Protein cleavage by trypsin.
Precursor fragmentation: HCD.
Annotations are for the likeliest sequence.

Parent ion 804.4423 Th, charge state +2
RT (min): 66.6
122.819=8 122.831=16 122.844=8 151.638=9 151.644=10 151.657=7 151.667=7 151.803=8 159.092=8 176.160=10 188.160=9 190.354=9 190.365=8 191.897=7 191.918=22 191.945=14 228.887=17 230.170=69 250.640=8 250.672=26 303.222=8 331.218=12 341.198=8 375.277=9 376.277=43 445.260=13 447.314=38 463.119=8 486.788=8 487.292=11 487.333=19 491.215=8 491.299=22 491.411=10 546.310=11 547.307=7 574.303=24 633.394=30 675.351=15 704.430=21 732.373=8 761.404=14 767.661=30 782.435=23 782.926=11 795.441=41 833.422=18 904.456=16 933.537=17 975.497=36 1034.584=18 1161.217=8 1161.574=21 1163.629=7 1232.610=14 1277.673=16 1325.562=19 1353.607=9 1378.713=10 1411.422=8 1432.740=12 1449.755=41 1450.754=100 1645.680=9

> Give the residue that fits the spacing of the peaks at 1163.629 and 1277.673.
That is a gap of 114.044, so it matches asparagine (N) (residue mass 114.043).

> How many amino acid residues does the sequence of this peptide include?
The peptide has 11 residues.

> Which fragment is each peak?
159.092,Imm-W
230.170,cleaved tag
303.222,a1
331.218,b1
376.277,y1
445.260,b2
447.314,y2
546.310,a3
574.303,b3
633.394,y3
675.351,b4
704.430,y4
732.373,b5
795.441,precursor-H2O^2
833.422,b6
904.456,b7
933.537,y7
975.497,b8
1034.584,y8
1161.574,b9
1163.629,y9
1232.610,b10
1277.673,y10

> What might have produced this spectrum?
(tmt)-TNETGTAAWAK(tmt)
Match probability: 0.99
Runners-up: none in contention

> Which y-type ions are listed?
y1, y2, y3, y4, y7, y8, y9 and y10.

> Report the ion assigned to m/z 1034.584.
m/z 1034.584: y8, the last 8 residues (TGTAAWAK), charge 1+.

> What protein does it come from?
Tagatose 1,6-diphosphate aldolase (lacD, A0A0E3CNA6), residues 173 to 183.

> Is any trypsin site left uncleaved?
Zero.